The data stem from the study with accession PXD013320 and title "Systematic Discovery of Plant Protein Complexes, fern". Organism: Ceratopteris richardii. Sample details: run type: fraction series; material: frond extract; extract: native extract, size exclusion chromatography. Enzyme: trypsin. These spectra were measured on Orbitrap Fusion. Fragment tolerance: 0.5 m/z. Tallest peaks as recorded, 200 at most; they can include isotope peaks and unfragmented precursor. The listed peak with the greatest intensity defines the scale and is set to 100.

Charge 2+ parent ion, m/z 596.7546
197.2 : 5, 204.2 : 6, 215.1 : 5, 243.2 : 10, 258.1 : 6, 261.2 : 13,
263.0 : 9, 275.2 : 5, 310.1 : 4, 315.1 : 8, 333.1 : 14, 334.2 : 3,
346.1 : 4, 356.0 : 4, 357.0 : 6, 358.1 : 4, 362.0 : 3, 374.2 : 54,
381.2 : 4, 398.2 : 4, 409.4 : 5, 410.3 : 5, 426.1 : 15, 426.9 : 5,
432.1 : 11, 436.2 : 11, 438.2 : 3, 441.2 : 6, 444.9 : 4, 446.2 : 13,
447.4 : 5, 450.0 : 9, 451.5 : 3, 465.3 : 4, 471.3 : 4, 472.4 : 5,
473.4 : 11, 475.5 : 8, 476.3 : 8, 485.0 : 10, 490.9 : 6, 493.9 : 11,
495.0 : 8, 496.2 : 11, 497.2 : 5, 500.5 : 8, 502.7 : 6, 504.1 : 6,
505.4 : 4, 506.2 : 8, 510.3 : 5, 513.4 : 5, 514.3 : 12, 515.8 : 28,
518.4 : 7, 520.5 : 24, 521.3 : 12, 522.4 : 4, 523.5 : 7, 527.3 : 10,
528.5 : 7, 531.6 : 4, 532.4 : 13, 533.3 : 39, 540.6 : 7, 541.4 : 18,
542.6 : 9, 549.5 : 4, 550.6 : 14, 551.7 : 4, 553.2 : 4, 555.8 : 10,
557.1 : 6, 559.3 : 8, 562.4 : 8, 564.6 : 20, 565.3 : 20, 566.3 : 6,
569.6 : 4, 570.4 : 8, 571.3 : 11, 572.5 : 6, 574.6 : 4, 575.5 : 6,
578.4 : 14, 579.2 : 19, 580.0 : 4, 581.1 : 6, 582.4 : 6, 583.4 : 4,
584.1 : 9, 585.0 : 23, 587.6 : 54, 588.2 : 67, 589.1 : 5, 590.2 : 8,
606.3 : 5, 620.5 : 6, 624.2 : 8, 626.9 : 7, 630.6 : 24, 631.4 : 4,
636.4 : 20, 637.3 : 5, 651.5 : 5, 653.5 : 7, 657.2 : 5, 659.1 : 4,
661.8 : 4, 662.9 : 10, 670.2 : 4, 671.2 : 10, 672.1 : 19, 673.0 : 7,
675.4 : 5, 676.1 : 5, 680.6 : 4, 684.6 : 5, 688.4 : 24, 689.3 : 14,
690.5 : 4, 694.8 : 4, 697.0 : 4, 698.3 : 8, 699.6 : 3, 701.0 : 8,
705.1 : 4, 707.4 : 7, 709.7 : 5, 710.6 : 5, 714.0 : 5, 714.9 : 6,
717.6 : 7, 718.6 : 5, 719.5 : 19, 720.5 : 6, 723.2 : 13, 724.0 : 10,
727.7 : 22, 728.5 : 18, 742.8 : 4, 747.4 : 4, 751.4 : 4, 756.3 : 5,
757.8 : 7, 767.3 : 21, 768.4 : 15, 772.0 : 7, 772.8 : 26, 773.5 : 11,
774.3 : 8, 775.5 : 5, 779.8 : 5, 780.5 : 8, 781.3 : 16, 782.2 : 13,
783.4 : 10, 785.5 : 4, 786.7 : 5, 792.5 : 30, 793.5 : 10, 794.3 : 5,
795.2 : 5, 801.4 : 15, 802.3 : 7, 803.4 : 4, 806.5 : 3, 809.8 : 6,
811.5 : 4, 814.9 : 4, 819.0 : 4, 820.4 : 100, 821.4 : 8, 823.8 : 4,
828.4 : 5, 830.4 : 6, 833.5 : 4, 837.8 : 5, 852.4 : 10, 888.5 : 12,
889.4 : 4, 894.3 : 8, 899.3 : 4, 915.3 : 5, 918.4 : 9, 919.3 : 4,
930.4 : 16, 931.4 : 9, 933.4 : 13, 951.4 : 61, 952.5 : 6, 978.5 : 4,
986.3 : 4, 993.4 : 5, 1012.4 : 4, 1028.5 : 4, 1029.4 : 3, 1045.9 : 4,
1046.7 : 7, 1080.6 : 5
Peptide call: M(ox)DYMDFVQK
Probability correct: 98%
Modified residues: oxidation on M1
Precursor mass error: +0.5 ppm
Matched intensity: 13%
Bonds covered: 6 of 8
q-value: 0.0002
Observed mass: 1191.495 Da
Peak annotations:
261.2 y4++
263.0 b2
275.2 y2
374.2 y3
426.1 b3
426.9 b3 iso1
557.1 b4
587.6 p-H2O++
636.4 y5
637.3 y5 iso1
767.3 y6
918.4 b7
919.3 b7 iso1
930.4 y7
931.4 y7 iso1